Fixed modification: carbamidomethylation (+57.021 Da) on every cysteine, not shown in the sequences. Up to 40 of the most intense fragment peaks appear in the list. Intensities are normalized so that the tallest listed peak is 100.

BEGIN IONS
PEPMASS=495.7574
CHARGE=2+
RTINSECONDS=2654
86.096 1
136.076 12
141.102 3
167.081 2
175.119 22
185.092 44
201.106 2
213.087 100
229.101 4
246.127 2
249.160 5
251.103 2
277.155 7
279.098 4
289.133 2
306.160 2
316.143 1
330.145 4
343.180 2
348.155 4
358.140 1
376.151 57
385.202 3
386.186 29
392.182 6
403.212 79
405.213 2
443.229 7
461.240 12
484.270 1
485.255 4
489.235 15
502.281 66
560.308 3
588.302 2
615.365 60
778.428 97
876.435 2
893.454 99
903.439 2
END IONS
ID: PDYLVPMR
Probability: 0.99
Formula: C45H71N11O12S
Theoretical neutral mass: 989.5004 Da
Error: -0.2 ppm
Share of listed intensity explained: 97%
Bond coverage: 7 of 7
Fragment annotation: 86.096 imm. L/I, 136.076 imm. Y, 175.119 y1+, 185.092 a2+, 201.106 int PM-CO, 213.087 b2+, 229.101 int PM, 249.160 int YL-CO, 251.103 int DY-CO, 277.155 int YL, 279.098 int DY, 289.133 y2-NH3+, 306.160 y2+, 348.155 a3+, 358.140 b3-H2O+, 376.151 b3+, 385.202 y3-H2O+, 386.186 y3-NH3+, 392.182 int DYL, 403.212 y3+, 461.240 a4+, 484.270 y4-H2O+, 485.255 y4-NH3+, 489.235 b4+, 502.281 y4+, 560.308 a5+, 588.302 b5+, 615.365 y5+, 778.428 y6+, 876.435 y7-NH3+, 893.454 y7+

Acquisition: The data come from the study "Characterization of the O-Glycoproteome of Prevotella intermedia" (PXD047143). Biological source: Prevotella intermedia ATCC 25611 = DSM 20706. Recorded for this sample: strain: ATCC 25611. Protein cleavage by trypsin. The spectra were recorded on Orbitrap Fusion Lumos.